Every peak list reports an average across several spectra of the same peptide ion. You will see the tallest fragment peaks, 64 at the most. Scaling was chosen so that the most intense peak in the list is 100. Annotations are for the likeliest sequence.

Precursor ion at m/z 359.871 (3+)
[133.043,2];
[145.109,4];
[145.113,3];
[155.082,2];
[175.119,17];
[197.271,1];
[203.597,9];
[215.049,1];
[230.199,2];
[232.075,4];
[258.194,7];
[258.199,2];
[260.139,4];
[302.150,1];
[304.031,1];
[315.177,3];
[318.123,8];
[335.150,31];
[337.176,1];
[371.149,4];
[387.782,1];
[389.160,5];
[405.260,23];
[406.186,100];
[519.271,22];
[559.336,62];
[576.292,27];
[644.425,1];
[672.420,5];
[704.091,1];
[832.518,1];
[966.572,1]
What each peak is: 175.119 = y1, 335.150 = y2, 406.186 = y3, 203.597 = y3(2+), 519.271 = y4, 260.139 = y4(2+), 576.292 = y5, 337.176 = y6(2+), 258.194 = b1, 405.260 = b2, 559.336 = b4, 672.420 = b5, 318.123 = y2-17, 389.160 = y3-17, 230.199 = a1, 644.425 = a5, 155.082 = int. PG, 232.075 = int. AC[Carbamidomethyl], 302.150 = int. FPG, 133.043 = imm C(cam), 145.109 = tag ion
Assignment: [iTRAQ4plex]-IFPGLAC[Carbamidomethyl]R, firm, 99%
Formula: C46[13C]3H80N13[15N]O11S | Theoretical neutral mass: 1076.5923 Da | Cleavages seen: 7 of 7

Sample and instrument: The sample analysed here came from Plasmodium falciparum. Fragmentation | HCD.